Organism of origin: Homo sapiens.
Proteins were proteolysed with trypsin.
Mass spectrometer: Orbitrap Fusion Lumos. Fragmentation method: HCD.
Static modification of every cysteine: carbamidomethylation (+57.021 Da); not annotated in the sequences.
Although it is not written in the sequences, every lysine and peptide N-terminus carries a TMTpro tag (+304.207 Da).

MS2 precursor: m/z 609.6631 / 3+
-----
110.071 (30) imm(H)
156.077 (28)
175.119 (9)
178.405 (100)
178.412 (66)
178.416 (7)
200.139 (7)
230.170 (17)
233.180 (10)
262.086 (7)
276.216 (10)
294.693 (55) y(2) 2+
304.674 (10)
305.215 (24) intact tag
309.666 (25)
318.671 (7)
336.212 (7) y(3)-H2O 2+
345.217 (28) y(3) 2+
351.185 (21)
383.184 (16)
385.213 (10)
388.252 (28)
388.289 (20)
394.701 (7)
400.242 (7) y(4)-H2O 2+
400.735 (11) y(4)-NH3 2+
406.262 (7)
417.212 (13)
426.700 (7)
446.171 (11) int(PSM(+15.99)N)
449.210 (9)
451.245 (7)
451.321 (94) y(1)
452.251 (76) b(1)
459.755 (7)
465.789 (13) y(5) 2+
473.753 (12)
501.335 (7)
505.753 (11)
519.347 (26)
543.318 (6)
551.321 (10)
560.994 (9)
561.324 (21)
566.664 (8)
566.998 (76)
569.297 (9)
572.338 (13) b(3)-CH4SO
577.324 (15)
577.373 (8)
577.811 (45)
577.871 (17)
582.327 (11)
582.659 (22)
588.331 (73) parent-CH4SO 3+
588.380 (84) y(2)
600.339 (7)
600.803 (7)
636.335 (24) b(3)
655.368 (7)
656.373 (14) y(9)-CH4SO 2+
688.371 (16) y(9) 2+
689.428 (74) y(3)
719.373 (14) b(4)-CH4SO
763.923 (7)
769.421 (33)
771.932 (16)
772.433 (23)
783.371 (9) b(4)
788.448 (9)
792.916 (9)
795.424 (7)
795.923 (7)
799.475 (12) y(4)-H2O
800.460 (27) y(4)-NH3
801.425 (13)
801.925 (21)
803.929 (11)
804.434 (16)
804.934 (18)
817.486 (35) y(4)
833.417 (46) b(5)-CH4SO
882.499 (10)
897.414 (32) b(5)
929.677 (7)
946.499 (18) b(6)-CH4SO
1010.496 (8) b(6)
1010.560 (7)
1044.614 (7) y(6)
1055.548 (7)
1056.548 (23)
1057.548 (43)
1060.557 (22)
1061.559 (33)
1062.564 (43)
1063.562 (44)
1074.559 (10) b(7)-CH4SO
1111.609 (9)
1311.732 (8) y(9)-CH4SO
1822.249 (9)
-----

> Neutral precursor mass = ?
Take the m/z, subtract 1.00728, multiply what remains by 3, and you get 1825.967 Da.

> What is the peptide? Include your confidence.
  M(+15.99)PSM(+15.99)NIQTHK - almost certain